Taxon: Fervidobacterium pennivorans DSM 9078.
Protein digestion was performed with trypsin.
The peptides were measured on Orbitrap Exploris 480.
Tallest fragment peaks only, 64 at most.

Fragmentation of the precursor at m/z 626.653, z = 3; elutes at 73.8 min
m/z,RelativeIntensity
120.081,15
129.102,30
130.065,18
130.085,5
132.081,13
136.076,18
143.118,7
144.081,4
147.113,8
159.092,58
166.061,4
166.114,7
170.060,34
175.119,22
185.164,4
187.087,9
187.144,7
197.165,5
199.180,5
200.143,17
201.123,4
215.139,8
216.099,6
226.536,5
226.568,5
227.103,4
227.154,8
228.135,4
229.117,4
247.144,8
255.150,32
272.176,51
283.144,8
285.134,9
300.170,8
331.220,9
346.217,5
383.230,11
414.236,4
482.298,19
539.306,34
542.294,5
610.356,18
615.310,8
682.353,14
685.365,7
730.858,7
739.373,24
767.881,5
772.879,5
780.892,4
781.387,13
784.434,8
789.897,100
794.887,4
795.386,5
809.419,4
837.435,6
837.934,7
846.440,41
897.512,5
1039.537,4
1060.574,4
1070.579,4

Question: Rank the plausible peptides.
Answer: WLTNNGDYLVELERR
Certainty: 99%

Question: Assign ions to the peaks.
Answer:
y1+	175.119
y2+	331.220
y2++	166.114
y8++	539.306
y11++	682.353
y12++	739.373
y13++	789.897
y14++	846.440
b2+	300.170
y5-NH3+	685.365
y6-NH3+	784.434
y7-NH3+	897.512
y8-NH3+	1060.574
y12-NH3++	730.858
y13-H2O++	780.892
y13-NH3++	781.387
y14-H2O++	837.435
y14-NH3++	837.934
a2+	272.176
internal-LT-CO	187.144
internal-VE-CO	201.123
internal-LT	215.139
internal-TN	216.099
internal-VE	229.117
imm(Y)	136.076
imm(W)	159.092

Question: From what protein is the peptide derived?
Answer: PLP-dependent enzyme possibly involved in cell wall biogenesis (Ferpe_0116, H9U9T3), residues 27 to 41.

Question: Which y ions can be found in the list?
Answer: y1, y2, y8, y11, y12, y13 and y14.

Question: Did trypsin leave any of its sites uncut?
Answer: Missed cleavage count: 1; located after R14.